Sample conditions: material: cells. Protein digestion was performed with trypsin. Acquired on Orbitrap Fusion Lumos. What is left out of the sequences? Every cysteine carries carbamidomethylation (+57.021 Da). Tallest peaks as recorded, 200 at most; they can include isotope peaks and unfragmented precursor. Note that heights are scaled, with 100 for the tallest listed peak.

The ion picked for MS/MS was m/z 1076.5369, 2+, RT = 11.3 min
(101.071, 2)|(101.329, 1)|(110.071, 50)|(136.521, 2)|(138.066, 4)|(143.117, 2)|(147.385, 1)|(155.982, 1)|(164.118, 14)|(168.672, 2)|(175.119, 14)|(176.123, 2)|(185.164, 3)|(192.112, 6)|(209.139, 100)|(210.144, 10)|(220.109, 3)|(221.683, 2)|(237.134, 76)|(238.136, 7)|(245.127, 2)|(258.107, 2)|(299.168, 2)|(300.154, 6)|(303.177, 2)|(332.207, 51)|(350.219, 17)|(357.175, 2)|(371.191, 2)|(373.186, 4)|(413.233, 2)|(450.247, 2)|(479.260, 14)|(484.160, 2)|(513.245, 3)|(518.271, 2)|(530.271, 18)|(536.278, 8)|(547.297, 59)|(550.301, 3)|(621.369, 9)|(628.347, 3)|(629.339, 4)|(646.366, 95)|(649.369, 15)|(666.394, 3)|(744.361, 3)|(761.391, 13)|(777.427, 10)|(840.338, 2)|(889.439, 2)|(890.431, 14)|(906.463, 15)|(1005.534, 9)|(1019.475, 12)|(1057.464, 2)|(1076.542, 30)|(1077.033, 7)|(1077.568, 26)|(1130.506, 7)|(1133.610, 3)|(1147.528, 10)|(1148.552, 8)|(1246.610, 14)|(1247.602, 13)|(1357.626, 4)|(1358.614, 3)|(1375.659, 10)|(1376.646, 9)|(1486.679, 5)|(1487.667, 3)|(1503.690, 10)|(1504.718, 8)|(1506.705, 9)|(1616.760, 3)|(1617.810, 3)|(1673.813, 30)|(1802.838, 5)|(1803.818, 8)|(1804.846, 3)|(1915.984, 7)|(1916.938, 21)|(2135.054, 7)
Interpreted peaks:
y1 +R: 175.12
y2 +Q: 303.18
y3 +F: 450.25
y4 +P: 547.30
y5 +V: 646.37
y6 +D: 761.39
y7 +E: 890.43
y8 +E: 1019.48
y9 +Q: 1147.53
y10 +V: 1246.61
y11 +E: 1375.66
y12 +Q: 1503.69
y13 +L: 1616.76
y14 +G: 1673.81
y15 +E: 1802.84
b2 +HV: 237.13
b3 +L: 350.22
b4 +E: 479.26
b5 +G: 536.28
b6 +L: 649.37
b7 +Q: 777.43
b8 +E: 906.46
b9 +V: 1005.53
b10 +Q: 1133.61
b13 +EED: 1506.71
y4-NH3: 530.27
y5-NH3: 629.34
y6-NH3: 744.36
y9-NH3: 1130.51
y11-H2O: 1357.63
y12-NH3: 1486.68
b3-H2O: 332.21
b5-H2O: 518.27
b8-NH3: 889.44
a2: 209.14
a6: 621.37
precursor++: 1076.54
PF internal: 245.13
QE internal: 258.11
GLQ internal: 299.17
LEG internal: 300.15
QEV internal: 357.18
LQE internal: 371.19
PFQ internal: 373.19
immonium Q: 101.07
immonium H: 110.07
y1 M+1: 176.12
a2 M+1: 210.14
b2 M+1: 238.14
Top hit: HVLEGLQEVQEEDVPFQR
Confidence: secure
PTMs: none
Chemical formula: C94H146N26O32
Explained intensity: 81%
Backbone bonds with an ion: 16 of 17
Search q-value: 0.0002
Precursor neutral mass: 2151.059 Da